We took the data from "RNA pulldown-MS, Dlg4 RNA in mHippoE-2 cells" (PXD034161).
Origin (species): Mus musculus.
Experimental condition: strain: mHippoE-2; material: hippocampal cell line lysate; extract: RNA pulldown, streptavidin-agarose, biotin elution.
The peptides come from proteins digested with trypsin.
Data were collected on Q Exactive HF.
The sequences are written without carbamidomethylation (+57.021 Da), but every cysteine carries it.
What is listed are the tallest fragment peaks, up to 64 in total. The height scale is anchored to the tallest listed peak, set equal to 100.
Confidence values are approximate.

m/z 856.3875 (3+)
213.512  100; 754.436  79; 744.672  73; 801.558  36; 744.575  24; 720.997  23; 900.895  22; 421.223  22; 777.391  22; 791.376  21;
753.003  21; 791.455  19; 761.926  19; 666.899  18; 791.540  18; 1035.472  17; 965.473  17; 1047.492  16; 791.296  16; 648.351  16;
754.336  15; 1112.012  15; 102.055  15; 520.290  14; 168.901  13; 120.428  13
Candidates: {"ESQEFLRSPEAEEEEEQVM[+15.9949]VR": 0.90}
Modified residues: oxidation on M19 | Intensity explained: 20% | Backbone bonds with an ion: 7 of 20 | From protein: Nestin (Nes, Q6P5H2) | Residues: 956-976 | Species: Mus musculus
Interpreted peaks: 102.055 a1 | 421.223 y3 | 520.290 y4 | 648.351 y5 | 777.391 y6 | 1035.472 y8 | 1047.492 y17++ | 1112.012 y18++